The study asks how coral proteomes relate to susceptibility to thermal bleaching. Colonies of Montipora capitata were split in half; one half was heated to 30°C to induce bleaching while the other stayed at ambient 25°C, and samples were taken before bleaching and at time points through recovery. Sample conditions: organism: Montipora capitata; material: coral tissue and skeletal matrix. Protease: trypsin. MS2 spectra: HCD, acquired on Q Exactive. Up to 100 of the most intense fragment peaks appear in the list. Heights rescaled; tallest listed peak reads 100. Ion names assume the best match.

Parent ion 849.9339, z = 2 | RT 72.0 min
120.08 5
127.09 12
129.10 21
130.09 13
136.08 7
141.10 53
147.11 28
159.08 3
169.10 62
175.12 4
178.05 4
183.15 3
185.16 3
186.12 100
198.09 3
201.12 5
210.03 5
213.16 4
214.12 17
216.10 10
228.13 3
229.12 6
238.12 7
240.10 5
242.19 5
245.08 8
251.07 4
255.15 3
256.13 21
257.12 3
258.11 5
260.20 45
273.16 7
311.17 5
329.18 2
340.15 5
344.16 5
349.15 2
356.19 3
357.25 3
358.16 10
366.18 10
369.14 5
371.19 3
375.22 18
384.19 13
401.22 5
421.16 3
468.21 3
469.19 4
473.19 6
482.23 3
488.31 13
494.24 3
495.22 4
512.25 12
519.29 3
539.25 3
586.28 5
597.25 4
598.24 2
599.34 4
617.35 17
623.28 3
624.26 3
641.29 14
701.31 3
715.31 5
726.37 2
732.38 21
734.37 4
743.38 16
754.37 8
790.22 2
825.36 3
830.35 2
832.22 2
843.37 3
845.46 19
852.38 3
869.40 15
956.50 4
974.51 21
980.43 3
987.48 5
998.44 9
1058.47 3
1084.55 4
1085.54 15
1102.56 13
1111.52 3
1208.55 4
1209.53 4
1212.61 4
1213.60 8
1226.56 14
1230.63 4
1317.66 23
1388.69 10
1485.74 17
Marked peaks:
147.11 y1
260.20 y2
375.22 y3
488.31 y4
617.35 y5
732.38 y6
845.46 y7
974.51 y8
1102.56 y9
1230.63 y10
1317.66 y11
1388.69 y12
1485.74 y13
743.38 y13 2+
214.12 b2
311.17 b3
129.10 y1-H2O
130.09 y1-NH3
242.19 y2-H2O
599.34 y5-H2O
956.50 y8-H2O
1084.55 y9-H2O
1085.54 y9-NH3
1212.61 y10-H2O
1213.60 y10-NH3
734.37 y13-H2O 2+
186.12 a2
141.10 int. PA-CO
159.08 int. AS
169.10 int. PA
198.09 int. SQ-H2O
201.12 int. LD-CO
216.10 int. SQ
229.12 int. LD
238.12 int. PAS-H2O
240.10 int. QE-H2O
245.08 int. DE
256.13 int. PAS
257.12 int. QQ
258.11 int. QE
340.15 int. ELD-H2O
344.16 int. SQQ
358.16 int. ELD
371.19 int. QEL
384.19 int. PASQ
512.25 int. PASQQ
641.29 int. PASQQE
Peptide matches:
1. NVPASQQELDELDLK: firm, 99%
Modifications: none | Formula: C72H119N19O28 | Calculated mass: 1697.8472 Da | Neutral mass: 1697.853 Da